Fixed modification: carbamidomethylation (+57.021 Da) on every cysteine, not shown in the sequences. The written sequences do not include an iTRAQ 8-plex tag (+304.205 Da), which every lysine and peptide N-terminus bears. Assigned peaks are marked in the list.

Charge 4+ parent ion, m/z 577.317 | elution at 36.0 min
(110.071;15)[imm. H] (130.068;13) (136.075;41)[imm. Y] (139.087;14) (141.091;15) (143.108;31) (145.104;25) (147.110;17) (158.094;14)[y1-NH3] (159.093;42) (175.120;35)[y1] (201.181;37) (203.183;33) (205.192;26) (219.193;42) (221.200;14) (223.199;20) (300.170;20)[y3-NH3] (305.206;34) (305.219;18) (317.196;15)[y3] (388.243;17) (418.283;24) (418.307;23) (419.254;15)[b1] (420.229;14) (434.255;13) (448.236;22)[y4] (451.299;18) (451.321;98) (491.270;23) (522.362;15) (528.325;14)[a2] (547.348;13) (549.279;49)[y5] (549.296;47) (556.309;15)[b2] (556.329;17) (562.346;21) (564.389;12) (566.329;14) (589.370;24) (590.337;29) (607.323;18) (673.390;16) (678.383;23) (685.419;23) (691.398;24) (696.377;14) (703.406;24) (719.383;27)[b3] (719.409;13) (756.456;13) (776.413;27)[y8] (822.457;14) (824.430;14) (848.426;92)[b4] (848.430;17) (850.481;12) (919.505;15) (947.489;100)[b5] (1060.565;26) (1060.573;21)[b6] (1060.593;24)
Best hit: NHYEVLVLGGGSGGITMAAR
Probability: 0.90
Share of listed intensity explained: 32% | Backbone bonds with an ion: 11 of 19 | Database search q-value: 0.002 | Source protein: FAD/NAD(P)-binding domain-containing protein (CBLIF, A0ABI7X8H4) | Location: 119-138 | Protein's organism: Felis catus | Measured neutral mass: 2305.239 Da | Order not shown by the fragments: V7-S12, G13-I15

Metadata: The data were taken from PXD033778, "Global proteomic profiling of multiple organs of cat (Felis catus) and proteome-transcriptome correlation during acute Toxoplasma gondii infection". Sample source (organism): Felis catus. For digestion, trypsin was used. Which instrument? TripleTOF 5600.